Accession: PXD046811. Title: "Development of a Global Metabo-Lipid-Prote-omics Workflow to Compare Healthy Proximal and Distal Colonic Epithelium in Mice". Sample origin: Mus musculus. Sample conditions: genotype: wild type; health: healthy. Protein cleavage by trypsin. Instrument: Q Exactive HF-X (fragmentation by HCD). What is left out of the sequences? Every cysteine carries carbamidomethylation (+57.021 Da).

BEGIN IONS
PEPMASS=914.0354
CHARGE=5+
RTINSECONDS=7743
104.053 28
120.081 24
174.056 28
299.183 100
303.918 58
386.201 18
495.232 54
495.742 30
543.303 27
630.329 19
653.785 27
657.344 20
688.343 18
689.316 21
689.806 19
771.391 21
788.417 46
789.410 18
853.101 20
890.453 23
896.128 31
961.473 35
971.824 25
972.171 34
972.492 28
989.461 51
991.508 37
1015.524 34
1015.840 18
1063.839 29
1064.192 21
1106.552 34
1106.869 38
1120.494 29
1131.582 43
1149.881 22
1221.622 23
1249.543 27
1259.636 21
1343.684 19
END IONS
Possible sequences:
1) RAAPFNNW[Dioxidation]MEGAM[Oxidation]EDLQDTFIVHTIEEIQGLTTAHEQFK (confidence 0.40)
Explained peaks: 688.343 -> y5, 961.473 -> y8, 1131.582 -> y10, 1259.636 -> y11, 630.329 -> y11++, 991.508 -> y17++, 1221.622 -> y21++, 853.101 -> y22+++, 971.824 -> y25+++, 1063.839 -> y27+++, 1106.552 -> y29+++, 299.183 -> b3, 543.303 -> b5, 657.344 -> b6, 771.391 -> b7, 386.201 -> b7++, 989.461 -> b8, 495.232 -> b8++, 1120.494 -> b9, 1249.543 -> b10, 653.785 -> b11++, 104.053 -> imm. M, 120.081 -> imm. F